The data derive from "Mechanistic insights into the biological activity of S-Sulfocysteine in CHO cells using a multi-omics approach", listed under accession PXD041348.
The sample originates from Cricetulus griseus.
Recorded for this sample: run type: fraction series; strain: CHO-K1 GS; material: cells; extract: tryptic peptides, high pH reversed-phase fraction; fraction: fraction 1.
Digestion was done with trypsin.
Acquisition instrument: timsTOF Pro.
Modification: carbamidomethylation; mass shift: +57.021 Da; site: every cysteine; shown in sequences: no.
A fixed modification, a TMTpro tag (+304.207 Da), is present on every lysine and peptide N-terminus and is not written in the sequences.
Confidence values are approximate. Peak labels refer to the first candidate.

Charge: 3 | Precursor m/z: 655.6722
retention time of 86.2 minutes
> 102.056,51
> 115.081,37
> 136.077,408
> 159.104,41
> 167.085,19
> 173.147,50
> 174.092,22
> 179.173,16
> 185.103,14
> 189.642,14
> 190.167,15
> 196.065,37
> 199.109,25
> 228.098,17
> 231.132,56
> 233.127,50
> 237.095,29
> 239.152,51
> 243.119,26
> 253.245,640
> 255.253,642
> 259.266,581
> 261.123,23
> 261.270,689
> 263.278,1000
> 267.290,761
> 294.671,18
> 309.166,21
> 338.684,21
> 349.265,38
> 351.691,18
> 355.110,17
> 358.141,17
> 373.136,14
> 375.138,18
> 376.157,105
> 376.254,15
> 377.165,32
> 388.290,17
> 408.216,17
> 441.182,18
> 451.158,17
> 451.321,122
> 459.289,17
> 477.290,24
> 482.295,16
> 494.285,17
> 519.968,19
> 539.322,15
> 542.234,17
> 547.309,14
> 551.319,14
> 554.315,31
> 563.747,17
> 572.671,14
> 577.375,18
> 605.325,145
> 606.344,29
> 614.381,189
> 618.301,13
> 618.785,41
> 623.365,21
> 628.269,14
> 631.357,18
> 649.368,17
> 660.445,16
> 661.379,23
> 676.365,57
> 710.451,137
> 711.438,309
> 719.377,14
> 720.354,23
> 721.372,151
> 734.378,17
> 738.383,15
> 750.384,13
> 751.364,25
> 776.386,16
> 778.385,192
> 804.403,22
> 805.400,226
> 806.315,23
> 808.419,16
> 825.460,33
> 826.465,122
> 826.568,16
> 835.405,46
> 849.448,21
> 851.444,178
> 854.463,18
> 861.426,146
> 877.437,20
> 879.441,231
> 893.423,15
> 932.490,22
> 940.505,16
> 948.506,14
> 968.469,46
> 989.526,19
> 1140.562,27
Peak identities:
| m/z | ion |
|---|---|
| 451.321 | y1 +K |
| 614.381 | y2 +Y |
| 711.438 | y3 +P |
| 826.465 | y4 +D |
| 989.526 | y5 +Y |
| 376.254 | b1 +A |
| 606.344 | b3 +TE |
| 721.372 | b4 +D |
| 778.385 | b5 +G |
| 879.441 | b6 +T |
| 459.289 | b2-H2O |
| 861.426 | b6-H2O |
| 851.444 | a6 |
| 102.056 | E immonium |
| 136.077 | Y immonium |
Candidate peptides: {"ATEDGTPYDPYK": "99%"}
Monoisotopic mass: 1964.0024 Da
Bond coverage: 10 of 11
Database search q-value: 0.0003